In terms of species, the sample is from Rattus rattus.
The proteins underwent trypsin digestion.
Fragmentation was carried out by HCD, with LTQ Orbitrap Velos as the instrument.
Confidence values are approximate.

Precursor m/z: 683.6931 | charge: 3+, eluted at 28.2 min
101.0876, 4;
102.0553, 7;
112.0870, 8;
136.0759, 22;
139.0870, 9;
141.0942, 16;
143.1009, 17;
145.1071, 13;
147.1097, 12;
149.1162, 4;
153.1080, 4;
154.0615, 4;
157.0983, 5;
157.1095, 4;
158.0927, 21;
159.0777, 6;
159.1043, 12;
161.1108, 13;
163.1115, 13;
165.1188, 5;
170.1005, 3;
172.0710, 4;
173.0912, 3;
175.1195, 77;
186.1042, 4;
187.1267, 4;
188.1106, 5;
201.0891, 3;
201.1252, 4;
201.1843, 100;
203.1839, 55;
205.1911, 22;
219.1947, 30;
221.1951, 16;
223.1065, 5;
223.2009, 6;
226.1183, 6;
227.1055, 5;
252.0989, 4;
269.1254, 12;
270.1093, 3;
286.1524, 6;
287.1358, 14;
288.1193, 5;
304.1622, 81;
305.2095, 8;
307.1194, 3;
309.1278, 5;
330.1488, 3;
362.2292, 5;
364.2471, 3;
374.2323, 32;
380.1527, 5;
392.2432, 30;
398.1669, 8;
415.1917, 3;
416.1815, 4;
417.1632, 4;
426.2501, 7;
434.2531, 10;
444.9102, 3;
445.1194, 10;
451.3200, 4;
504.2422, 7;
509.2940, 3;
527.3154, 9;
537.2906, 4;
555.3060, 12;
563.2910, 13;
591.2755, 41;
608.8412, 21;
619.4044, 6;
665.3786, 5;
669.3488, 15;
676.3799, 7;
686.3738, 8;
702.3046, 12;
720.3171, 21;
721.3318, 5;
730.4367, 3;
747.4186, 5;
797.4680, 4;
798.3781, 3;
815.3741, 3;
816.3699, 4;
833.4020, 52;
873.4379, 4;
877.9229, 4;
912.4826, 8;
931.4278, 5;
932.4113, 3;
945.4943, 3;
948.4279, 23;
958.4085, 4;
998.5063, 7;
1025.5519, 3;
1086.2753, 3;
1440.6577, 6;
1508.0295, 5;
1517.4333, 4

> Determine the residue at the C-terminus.
Arginine (R)

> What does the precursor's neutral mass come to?
2048.057 Da, from (m/z − 1.00728) × 3.

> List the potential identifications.
(itraq8)-SYNK(itraq8)DLESAEER
Chance of being right: 99%

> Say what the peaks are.
y1 (175.1195), y2 (304.1622), y4 (504.2422), y5 (591.2755), y6 (720.3171), y7 (833.4020), y8 (948.4279), b1 (392.2432), b2 (555.3060), b3 (669.3488), b5++ (608.8412), b6++ (665.3786), y1-H2O (157.1095), y1-NH3 (158.0927), y2-H2O (286.1524), y2-NH3 (287.1358), y3-H2O (415.1917), y3-NH3 (416.1815), y6-H2O (702.3046), y7-NH3 (816.3699), b2-H2O (537.2906), a1 (364.2471), a2 (527.3154), int(SA) (159.0777), int(AE-CO) (173.0912), int(AE) (201.0891), int(ESA-H2O) (270.1093), int(ESA) (288.1193), int(ESAE) (417.1632), imm(E) (102.0553), imm(R-NH3) (112.0870), imm(Y) (136.0759), cleaved tag (305.2095), y6 M+1 (721.3318)

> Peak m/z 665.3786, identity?
m/z 665.3786 is identified as b6++, representing the first 6 residues (SYNKDL), charge 2+.